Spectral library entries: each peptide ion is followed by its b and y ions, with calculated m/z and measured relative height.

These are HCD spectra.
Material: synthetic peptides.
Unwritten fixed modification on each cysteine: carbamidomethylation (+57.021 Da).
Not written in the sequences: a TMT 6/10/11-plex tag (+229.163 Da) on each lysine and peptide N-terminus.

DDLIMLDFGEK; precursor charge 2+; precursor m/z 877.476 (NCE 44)
345.197 180 b(1)
376.276 200 y(1)
460.224 1000 b(2)
505.318 40 y(2)
562.340 90 y(3)
573.308 390 b(3)
686.392 210 b(4)
709.408 130 y(4)
817.433 90 b(5)
824.435 40 y(5)
930.517 20 b(6)
937.519 20 y(6)
1045.544 40 b(7)
1068.560 20 y(7)

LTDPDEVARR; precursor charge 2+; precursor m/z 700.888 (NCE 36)
175.119 540 y(1)
315.688 10 y(5)++
343.254 120 b(1)
402.257 10 y(3)
421.728 100 y(7)++
444.302 50 b(2)
501.326 30 y(4)
559.329 1000 b(3)
613.833 120 b(9)++
630.368 150 y(5)
656.382 20 b(4)
771.409 190 b(5)
842.448 440 y(7)
900.451 70 b(6)
999.520 40 b(7)
1058.522 20 y(9)
1070.557 50 b(8)
1226.658 170 b(9)

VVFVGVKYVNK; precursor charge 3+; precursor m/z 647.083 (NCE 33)
329.239 1000 b(1)
594.399 500 b(7)++
633.403 500 y(7)++
756.471 500 y(9)++
806.005 1000 y(10)++

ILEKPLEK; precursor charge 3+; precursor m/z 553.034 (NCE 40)
343.254 500 b(1)
358.231 20 y(4)++
376.276 360 y(1)
456.338 230 b(2)
471.823 260 b(4)++
505.318 210 y(2)
520.349 30 b(5)++
536.860 260 y(5)++
576.891 80 b(6)++
585.381 350 b(3)
601.381 160 y(6)++
618.402 110 y(3)
641.413 110 b(7)++
657.924 400 y(7)++
715.455 1000 y(4)
942.639 30 b(4)
1072.713 20 y(5)
1201.756 10 y(6)
1314.840 10 y(7)

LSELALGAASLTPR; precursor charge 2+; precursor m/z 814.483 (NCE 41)
175.119 270 y(1)
272.172 490 y(2)
343.254 550 b(1)
373.219 120 y(3)
430.286 350 b(2)
486.303 90 y(4)
559.329 910 b(3)
573.336 80 y(5)
672.413 650 b(4)
743.450 1000 b(5)
772.431 240 y(8)
856.534 320 b(6)
885.515 150 y(9)
913.556 360 b(7)
956.552 270 y(10)
984.593 230 b(8)
1055.630 130 b(9)
1069.636 240 y(11)
1142.662 100 b(10)
1198.679 100 y(12)
1285.711 300 y(13)
1356.794 20 b(12)